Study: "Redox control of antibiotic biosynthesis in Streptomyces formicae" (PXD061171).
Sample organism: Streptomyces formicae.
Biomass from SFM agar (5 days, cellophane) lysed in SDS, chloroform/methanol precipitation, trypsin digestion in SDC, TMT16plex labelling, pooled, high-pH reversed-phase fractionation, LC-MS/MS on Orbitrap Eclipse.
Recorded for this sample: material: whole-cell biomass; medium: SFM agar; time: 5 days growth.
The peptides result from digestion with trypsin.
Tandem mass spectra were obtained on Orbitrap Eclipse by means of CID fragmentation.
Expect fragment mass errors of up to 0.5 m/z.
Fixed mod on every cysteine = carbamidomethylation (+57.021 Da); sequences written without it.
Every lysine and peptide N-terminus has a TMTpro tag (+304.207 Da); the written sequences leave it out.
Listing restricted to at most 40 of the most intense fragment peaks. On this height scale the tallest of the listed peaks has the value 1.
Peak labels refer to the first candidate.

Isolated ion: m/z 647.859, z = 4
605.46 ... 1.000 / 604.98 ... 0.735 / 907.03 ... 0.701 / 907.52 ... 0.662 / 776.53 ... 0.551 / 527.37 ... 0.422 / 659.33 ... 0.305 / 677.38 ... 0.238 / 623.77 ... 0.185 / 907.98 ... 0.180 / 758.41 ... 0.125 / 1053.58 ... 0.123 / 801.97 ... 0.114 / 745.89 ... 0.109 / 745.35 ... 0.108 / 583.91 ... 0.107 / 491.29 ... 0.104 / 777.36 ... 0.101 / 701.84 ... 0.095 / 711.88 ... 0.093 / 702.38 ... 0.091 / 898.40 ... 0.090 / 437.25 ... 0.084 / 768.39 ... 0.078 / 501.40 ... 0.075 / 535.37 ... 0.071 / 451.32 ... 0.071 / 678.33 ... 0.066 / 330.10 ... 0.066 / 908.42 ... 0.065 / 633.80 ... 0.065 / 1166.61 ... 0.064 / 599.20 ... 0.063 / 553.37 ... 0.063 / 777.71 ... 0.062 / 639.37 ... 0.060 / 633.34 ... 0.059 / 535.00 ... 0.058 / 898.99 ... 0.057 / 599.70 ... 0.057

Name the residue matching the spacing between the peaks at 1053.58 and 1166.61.
The two peaks differ by 113.03; this matches leucine or isoleucine (L/I), residue mass 113.08.

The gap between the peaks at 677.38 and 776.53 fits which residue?
The separation is 99.15, consistent with valine (V) at residue mass 99.07.

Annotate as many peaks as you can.
y4+ at 553.37 | y9+ at 1053.58 | y9++ at 527.37 | y10+ +L at 1166.61 | y10++ at 583.91 | y11++ +V at 633.34 | y12++ +H at 701.84 | y13++ +S at 745.35 | y14++ +L at 801.97 | y16++ +PI at 907.03 | y16+++ at 605.46 | b2+ +AD at 491.29 | b4+ +VS at 677.38 | b5+ +V at 776.53 | b6++ +P at 437.25 | b11++ at 711.88 | b12++ +L at 768.39 | b4-H2O+ at 659.33 | b5-H2O+ at 758.41 | b4+ isotope at 678.33 | b5+ isotope at 777.36

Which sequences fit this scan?
ADVSVPILSHVLPSNSDHLQR [99%]

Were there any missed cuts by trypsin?
Zero.

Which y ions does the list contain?
y4, y9, y10, y11, y12, y13, y14 and y16.

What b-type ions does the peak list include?
b2, b4, b5, b6, b11 and b12.

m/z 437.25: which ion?
The peak at m/z 437.25 is the ion b6++, which here means the first 6 residues (ADVSVP), charge 2+.